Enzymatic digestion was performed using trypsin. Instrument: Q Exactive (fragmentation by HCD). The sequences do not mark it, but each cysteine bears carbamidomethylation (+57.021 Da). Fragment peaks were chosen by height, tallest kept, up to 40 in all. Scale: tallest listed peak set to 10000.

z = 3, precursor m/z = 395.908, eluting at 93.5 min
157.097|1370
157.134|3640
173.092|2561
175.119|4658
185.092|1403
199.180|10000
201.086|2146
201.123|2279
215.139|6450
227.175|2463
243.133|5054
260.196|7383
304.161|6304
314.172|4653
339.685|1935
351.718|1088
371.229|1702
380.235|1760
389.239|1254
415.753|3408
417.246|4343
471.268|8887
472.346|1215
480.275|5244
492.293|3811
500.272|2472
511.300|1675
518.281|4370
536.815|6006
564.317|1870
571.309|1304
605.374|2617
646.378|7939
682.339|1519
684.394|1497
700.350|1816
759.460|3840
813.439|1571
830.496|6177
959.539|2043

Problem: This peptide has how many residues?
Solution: Its length is 10 residues.

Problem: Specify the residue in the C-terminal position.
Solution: It is lysine (K).

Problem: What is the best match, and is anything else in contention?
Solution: LLEAIKEELK - very high, 99%

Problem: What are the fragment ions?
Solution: 173.092 [internal EA-CO], 199.180 [a2], 201.086 [internal EA], 215.139 [internal LE-CO], 227.175 [b2], 243.133 [internal LE], 260.196 [y2], 314.172 [internal LEA], 371.229 [y3-H2O], 380.235 [y6++], 389.239 [y3], 415.753 [y7++], 471.268 [y8-H2O++], 480.275 [y8++], 500.272 [y4-H2O], 511.300 [b9-H2O++], 518.281 [y4], 536.815 [y9++], 646.378 [y5], 759.460 [y6], 830.496 [y7], 959.539 [y8]

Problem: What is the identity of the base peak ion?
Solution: The identity of the m/z 199.180 peak is a2: the first 2 residues (LL), charge 1+, minus CO.

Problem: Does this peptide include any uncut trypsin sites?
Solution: Missed cleavages: 1; C-terminal to K6.